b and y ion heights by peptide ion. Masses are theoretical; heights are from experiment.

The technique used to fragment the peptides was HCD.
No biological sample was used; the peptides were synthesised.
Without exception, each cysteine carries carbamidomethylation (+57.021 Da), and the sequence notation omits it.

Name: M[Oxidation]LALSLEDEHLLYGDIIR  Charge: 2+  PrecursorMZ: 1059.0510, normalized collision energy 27
175.119 / 559 y1
261.127 / 909 b2
288.203 / 210 y2
332.164 / 999 b3
401.287 / 669 y3
445.248 / 100 b4
532.280 / 220 b5
573.336 / 699 y5
736.399 / 599 y6
774.407 / 170 b7
849.483 / 579 y7
928.991 / 170 y16^2
962.567 / 430 y8
1099.626 / 310 y9
1155.535 / 260 b10
1228.668 / 280 y10
1268.619 / 160 b11
1343.695 / 210 y11
1381.703 / 150 b12
1472.738 / 300 y12
1585.822 / 150 y13
1672.854 / 330 y14

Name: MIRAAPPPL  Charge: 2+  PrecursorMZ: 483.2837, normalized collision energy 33
132.102 / 30 y1
229.155 / 150 y2
272.157 / 120 b5^2
320.684 / 999 b6^2
326.207 / 230 y3
369.210 / 230 b7^2
401.233 / 50 b3
417.736 / 10 b8^2
423.260 / 90 y4
472.270 / 50 b4
543.307 / 849 b5
640.360 / 230 b6
721.436 / 20 y7
737.413 / 40 b7

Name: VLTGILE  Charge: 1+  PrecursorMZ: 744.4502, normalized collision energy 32
148.060 / 53 y1
213.160 / 473 b2
261.145 / 662 y2
314.207 / 147 b3
371.229 / 999 b4
374.229 / 42 y3
431.250 / 21 y4
484.313 / 589 b5
532.298 / 95 y5
597.397 / 74 b6
645.382 / 32 y6

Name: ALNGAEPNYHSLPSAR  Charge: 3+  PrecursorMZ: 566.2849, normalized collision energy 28
175.119 / 40 y1
185.128 / 270 b2
299.171 / 50 b3
333.188 / 10 y3
356.193 / 20 b4
384.212 / 30 y7^2
430.241 / 250 y4
465.743 / 30 y8^2
522.765 / 30 y9^2
543.325 / 60 y5
571.291 / 999 y10^2
630.357 / 190 y6
635.812 / 160 y11^2
671.331 / 160 y12^2
699.842 / 529 y13^2
756.863 / 709 y14^2
761.868 / 20 b15^2
767.416 / 160 y7
930.479 / 50 y8
1044.522 / 20 y9
1141.575 / 180 y10
1270.617 / 30 y11

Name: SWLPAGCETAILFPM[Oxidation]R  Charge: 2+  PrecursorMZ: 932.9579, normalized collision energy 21
274.119 / 230 b2
387.203 / 110 b3
419.207 / 240 y3
566.276 / 150 y4
679.360 / 100 y5
739.860 / 999 y13^2
792.444 / 30 y6
796.402 / 280 y14^2
863.481 / 30 y7
901.387 / 20 b8
1073.472 / 20 b10
1186.556 / 30 b11
1299.640 / 60 b12
1310.623 / 50 y11
1381.660 / 30 y12
1446.709 / 70 b13
1478.713 / 280 y13

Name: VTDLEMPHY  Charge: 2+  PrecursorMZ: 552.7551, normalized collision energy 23
182.081 / 370 y1
201.123 / 420 b2
316.150 / 180 b3
319.140 / 80 y2
416.193 / 190 y3
429.234 / 70 b4
452.697 / 50 y7^2
503.221 / 100 y8^2
547.233 / 250 y4
558.277 / 70 b5
676.276 / 370 y5
689.317 / 50 b6
789.360 / 200 y6
904.387 / 999 y7
1005.435 / 290 y8

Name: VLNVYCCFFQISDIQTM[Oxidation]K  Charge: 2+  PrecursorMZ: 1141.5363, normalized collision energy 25
147.113 / 20 y1
213.160 / 110 b2
294.148 / 120 y2
327.203 / 729 b3
395.196 / 410 y3
426.271 / 400 b4
523.254 / 450 y4
589.334 / 220 b5
636.339 / 230 y5
749.365 / 120 b6
751.365 / 240 y6
838.398 / 999 y7
847.373 / 60 y13^2
909.396 / 70 b7
928.904 / 180 y14^2
951.482 / 519 y8
978.439 / 90 y15^2
1035.460 / 170 y16^2
1056.464 / 170 b8
1079.540 / 410 y9
1092.002 / 50 y17^2
1203.533 / 170 b9
1226.609 / 450 y10
1331.591 / 250 b10
1373.677 / 290 y11
1444.675 / 220 b11
1531.707 / 50 b12
1533.708 / 380 y12
1646.734 / 40 b13
1693.738 / 559 y13
1759.818 / 50 b14
1856.802 / 509 y14
1887.877 / 20 b15
1955.870 / 60 y15

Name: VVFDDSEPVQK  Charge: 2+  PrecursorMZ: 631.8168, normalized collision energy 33
147.113 / 40 y1
199.144 / 410 b2
275.171 / 170 y2
374.240 / 30 y3
471.293 / 999 y4
532.748 / 20 y9^2
600.335 / 60 y5
687.367 / 170 y6
802.394 / 280 y7
917.421 / 380 y8
1064.490 / 519 y9
1163.558 / 40 y10

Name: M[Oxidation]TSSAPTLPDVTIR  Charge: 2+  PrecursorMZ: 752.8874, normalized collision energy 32
175.119 / 50 y1
249.090 / 360 b2
288.203 / 20 y2
336.122 / 60 b3
389.251 / 30 y3
423.154 / 30 b4
488.319 / 140 y4
494.192 / 30 b5
506.295 / 40 y9^2
603.346 / 10 y5
700.399 / 300 y6
813.483 / 40 y7
914.531 / 40 y8
1011.583 / 999 y9
1082.620 / 130 y10
1169.652 / 150 y11
1256.684 / 150 y12
1357.732 / 20 y13

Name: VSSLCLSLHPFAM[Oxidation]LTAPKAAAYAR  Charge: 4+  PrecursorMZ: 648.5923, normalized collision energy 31
175.119 / 140 y1
187.108 / 460 b2
246.156 / 20 y2
375.716 / 40 y7^2
409.219 / 30 y3
424.243 / 450 y8^2
459.761 / 110 y9^2
480.257 / 50 y4
510.285 / 60 y10^2
532.285 / 170 y15^3
551.294 / 120 y5
566.827 / 40 y11^2
577.971 / 120 y16^3
615.666 / 10 y17^3
621.321 / 20 b11^2
622.331 / 290 y6
640.345 / 70 y12^2
644.677 / 150 y18^3
657.346 / 120 b18^3
660.339 / 40 b6
675.864 / 100 y13^2
682.372 / 280 y19^3
730.357 / 130 b13^2
735.715 / 669 y20^3
749.398 / 120 y14^2
750.426 / 100 y7
773.410 / 160 y21^3
786.899 / 20 b14^2
797.924 / 999 y15^2
802.420 / 450 y22^3
831.431 / 470 y23^3
837.423 / 20 b15^2
847.478 / 649 y8
860.455 / 40 b8
866.454 / 290 y16^2
872.942 / 20 b16^2
918.516 / 170 y9
922.996 / 80 y17^2
966.512 / 190 y18^2
997.514 / 30 b9
1019.563 / 150 y10
1023.054 / 90 y19^2
1094.566 / 20 b10
1103.069 / 70 y20^2
1132.647 / 50 y11
1279.683 / 20 y12
1497.788 / 20 y14
1594.841 / 50 y15

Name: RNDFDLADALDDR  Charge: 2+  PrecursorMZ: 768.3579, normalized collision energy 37
175.119 / 579 y1
271.151 / 60 b2
290.146 / 999 y2
381.182 / 10 b6^2
386.178 / 360 b3
405.173 / 40 y3
416.701 / 20 b7^2
474.215 / 10 b8^2
518.257 / 20 y4
533.247 / 50 b4
589.294 / 470 y5
648.274 / 460 b5
704.321 / 40 y6
761.358 / 80 b6
775.358 / 50 y7
832.395 / 60 b7
888.442 / 230 y8
947.422 / 410 b8
1003.469 / 40 y9
1018.459 / 90 b9
1131.543 / 40 b10
1150.537 / 120 y10
1246.570 / 210 b11
1265.564 / 30 y11
1361.597 / 70 b12
1379.607 / 40 y12

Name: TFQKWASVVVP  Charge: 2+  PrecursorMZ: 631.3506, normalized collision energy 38
116.071 / 999 y1
215.139 / 270 y2
249.123 / 80 b2
377.182 / 80 b3
425.216 / 20 b7^2
505.277 / 50 b4
691.356 / 90 b5
762.393 / 90 b6
849.425 / 130 b7
948.494 / 190 b8
1047.562 / 80 b9

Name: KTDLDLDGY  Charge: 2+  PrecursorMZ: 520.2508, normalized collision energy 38
182.081 / 999 y1
230.150 / 60 b2
239.103 / 440 y2
345.177 / 130 b3
354.130 / 30 y3
458.261 / 150 b4
573.288 / 539 b5
686.372 / 180 b6
801.399 / 120 b7
858.420 / 30 b8